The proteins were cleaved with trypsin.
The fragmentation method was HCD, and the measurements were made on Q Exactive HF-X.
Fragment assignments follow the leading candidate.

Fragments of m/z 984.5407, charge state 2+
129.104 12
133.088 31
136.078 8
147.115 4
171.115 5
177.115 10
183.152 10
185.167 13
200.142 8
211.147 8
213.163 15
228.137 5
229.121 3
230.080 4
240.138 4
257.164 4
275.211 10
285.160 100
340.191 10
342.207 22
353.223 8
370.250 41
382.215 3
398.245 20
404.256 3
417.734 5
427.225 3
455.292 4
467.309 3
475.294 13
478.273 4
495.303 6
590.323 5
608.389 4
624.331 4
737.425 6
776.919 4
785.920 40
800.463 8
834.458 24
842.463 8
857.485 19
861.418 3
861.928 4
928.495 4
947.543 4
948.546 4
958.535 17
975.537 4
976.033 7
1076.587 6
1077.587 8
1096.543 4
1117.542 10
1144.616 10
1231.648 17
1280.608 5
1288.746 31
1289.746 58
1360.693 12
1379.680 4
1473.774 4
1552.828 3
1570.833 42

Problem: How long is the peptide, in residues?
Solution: Residue count: 18.

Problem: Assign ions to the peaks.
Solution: 129.104 y1-H2O; 147.115 y1; 171.115 b2; 183.152 internal-LP-CO; 200.142 internal-NL-CO; 211.147 internal-LP; 228.137 internal-NL; 229.121 internal-LD; 257.164 a3; 275.211 y2; 285.160 b3; 340.191 internal-PIE; 370.250 a4; 382.215 internal-GNLP; 398.245 b4; 404.256 y3; 427.225 internal-PIES; 475.294 y4; 478.273 b5-NH3; 495.303 b5; 590.323 y5; 608.389 b6; 737.425 b7; 776.919 y14-H2O²⁺; 785.920 y14²⁺; 800.463 y7; 842.463 y15²⁺; 857.485 y8; 958.535 y9; 975.537 precursor-H2O²⁺; 976.033 precursor-NH3²⁺; 1144.616 y10; 1231.648 y11; 1360.693 y12; 1473.774 y13; 1552.828 y14-H2O; 1570.833 y14

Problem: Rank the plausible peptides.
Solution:
1. IGNLPIESWTGPLDAEKK | firm, 99%

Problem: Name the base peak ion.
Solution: mz=285.160; ion=b3; description=the first 3 residues (IGN), charge 1+

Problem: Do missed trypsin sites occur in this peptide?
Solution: Total missed: 1 (after K17).

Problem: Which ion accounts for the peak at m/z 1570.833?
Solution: m/z 1570.833 represents y14, namely the last 14 residues (PIESWTGPLDAEKK), charge 1+.